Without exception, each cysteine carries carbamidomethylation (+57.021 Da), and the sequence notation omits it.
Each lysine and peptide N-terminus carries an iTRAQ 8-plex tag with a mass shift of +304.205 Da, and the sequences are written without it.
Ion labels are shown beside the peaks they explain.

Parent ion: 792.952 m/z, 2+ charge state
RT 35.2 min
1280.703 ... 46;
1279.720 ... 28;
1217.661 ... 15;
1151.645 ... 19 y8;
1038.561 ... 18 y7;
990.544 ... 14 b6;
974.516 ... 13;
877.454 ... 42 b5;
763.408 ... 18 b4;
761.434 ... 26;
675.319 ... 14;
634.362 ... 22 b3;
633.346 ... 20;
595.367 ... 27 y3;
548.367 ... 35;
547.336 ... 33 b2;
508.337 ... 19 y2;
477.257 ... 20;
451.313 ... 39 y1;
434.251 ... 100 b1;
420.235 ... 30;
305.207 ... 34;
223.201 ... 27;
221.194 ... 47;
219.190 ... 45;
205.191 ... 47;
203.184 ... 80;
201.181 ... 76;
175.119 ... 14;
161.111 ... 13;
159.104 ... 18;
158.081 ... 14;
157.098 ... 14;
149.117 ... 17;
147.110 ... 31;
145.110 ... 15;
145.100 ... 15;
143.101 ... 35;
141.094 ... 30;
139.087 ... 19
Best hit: EISENISGK (prob. 99%)
Mods: only the fixed ones; Chemical formula: C54[13C]14H117N17[15N]2O23; Monoisotopic mass: 1583.8980 Da; Share of listed intensity explained: 30%; Backbone bonds with an ion: 8 of 8

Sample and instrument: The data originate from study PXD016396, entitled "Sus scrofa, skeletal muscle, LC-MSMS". Organism: Sus scrofa domesticus. Digestion of the proteins employed trypsin. Mass spectrometer: Orbitrap Fusion. Fragmentation method: HCD.